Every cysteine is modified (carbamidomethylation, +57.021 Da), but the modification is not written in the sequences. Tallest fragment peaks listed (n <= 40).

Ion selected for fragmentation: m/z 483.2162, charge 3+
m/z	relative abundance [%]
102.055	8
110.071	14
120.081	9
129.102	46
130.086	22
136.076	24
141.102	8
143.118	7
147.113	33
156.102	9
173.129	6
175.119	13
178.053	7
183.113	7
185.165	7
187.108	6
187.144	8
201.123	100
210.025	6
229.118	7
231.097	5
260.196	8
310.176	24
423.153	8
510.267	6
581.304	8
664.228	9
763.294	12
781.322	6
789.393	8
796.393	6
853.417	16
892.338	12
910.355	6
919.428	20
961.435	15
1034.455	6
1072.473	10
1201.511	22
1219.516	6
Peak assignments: 147.113 = y1, 310.176 = y2, 789.393 = y6, 961.435 = y8, 1219.516 = y10, 229.118 = b2, 910.355 = b8, 129.102 = y1-H2O, 130.086 = y1-NH3, 1072.473 = y9-H2O, 1201.511 = y10-H2O, 892.338 = b8-H2O, 201.123 = a2, 102.055 = immonium E, 110.071 = immonium H, 136.076 = immonium Y
Putative peptide: DIEEGDHNVEYK 0.99
PTMs: none | Chemical formula: C61H90N16O25 | Monoisotopic mass: 1446.6263 Da | Explained intensity: 64% | Bonds covered: 6 of 11 | Measured neutral mass: 1446.627 Da | Order not shown by the fragments: D1-I2, G5-D6, H7-N8, V9-E10

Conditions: Material from Mus musculus was analysed. Conditions of this sample: material: testis; genotype: wild type; treatment: anti-DNALI1 immunoprecipitation; extract: anti-DNALI1 immunoprecipitate; method: Orbitrap Fusion HCD DDA. The proteins underwent trypsin digestion. Peaks come from MaxQuant's processed lists, in which most multiply charged fragments are given as 1+.